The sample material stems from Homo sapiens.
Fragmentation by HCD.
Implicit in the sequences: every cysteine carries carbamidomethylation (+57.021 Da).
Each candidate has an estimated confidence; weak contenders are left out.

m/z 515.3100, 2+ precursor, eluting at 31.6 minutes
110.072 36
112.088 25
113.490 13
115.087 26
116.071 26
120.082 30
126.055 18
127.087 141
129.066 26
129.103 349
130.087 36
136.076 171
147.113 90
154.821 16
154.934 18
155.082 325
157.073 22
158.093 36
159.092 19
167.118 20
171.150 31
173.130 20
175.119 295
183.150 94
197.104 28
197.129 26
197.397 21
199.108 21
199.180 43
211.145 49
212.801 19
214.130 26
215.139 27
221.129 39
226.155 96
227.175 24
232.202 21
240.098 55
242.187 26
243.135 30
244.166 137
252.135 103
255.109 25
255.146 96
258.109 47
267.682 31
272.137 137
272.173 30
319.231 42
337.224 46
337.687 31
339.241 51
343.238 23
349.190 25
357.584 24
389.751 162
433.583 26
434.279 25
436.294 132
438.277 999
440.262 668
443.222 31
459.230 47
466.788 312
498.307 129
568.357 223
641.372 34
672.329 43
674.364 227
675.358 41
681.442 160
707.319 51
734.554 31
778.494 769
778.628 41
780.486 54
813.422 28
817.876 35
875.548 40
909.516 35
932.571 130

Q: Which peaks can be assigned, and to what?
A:
175.119: y(1) +R
272.173: y(2) +P
440.262: y(4) +PA
568.357: y(5) +K
681.442: y(6) +L
778.494: y(7) +P
389.751: y(7) 2+
875.548: y(8) +P
438.277: y(8) 2+
932.571: y(9) +G
466.788: y(9) 2+
155.082: b(2) +PG
252.135: b(3) +P
349.190: b(4) +P
158.093: y(1)-NH3
255.146: y(2)-NH3
127.087: a(2)
183.150: internal PL-CO
211.145: internal PL
226.155: internal KP
242.187: internal LK
339.241: internal PLK
436.294: internal PPLK
112.088: imm. R-NH3

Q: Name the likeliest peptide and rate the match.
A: PGPPLKPAPR (0.90)

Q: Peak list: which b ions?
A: b2, b3 and b4.

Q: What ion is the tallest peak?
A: m/z 438.277 represents y(8) 2+, namely the last 8 residues (PPLKPAPR), charge 2+.

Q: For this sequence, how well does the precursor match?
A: theoretical_mz=515.3138; error=-7.4 ppm.

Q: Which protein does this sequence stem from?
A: PHD and RING finger domain-containing protein 1 (PHRF1, Q9P1Y6), residues 663 to 672.